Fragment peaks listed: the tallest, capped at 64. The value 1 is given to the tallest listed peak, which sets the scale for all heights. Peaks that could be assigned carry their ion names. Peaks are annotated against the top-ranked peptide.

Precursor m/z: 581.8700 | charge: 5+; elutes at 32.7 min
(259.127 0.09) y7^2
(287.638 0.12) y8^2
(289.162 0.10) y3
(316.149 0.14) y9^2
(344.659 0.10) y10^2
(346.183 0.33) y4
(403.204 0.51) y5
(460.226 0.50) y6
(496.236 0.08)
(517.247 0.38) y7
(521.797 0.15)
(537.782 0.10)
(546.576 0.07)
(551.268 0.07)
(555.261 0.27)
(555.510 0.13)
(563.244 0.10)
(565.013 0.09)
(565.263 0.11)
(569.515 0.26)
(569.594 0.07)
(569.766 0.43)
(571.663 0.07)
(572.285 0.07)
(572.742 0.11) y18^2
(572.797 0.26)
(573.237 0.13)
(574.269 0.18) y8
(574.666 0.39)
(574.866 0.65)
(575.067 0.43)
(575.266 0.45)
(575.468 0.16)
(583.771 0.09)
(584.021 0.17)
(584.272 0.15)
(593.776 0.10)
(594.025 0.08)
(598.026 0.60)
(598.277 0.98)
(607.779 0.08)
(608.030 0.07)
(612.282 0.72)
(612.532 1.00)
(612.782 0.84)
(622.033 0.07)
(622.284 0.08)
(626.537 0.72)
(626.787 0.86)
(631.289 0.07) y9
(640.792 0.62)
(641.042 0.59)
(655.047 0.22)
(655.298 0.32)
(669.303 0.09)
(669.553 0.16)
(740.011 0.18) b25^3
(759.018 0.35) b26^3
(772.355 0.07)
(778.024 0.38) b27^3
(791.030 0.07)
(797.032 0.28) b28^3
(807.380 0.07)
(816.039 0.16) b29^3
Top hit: AHTPTPGIYMGRPTHSGGGGGGGGGGGGGGGGGGR
Certainty: 90%
Close rivals: none close
Modified residues: none; Molecular formula: C117H181N45O41S; Calculated monoisotopic mass: 2904.3182 Da; Precursor error: -1.6 ppm; Intensity explained: 23%; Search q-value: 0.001; Protein: Transformer-2 protein homolog alpha (Tra2a, E9QP00); Location: 198-232; Taxon: Mus musculus; Observed mass: 2904.314 Da; Order not shown by the fragments: A1-G17, G33-R35

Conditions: The sample originates from Mus musculus. Sample details: strain: mouse embryonic stem cells; material: nuclear extract; treatment: DSSO cross-linking; extract: anti-ARID1A immunoprecipitation, high-pH reversed-phase fractionated. Protease used: trypsin. The fragmentation method was CID, and the measurements were made on Orbitrap Fusion Lumos.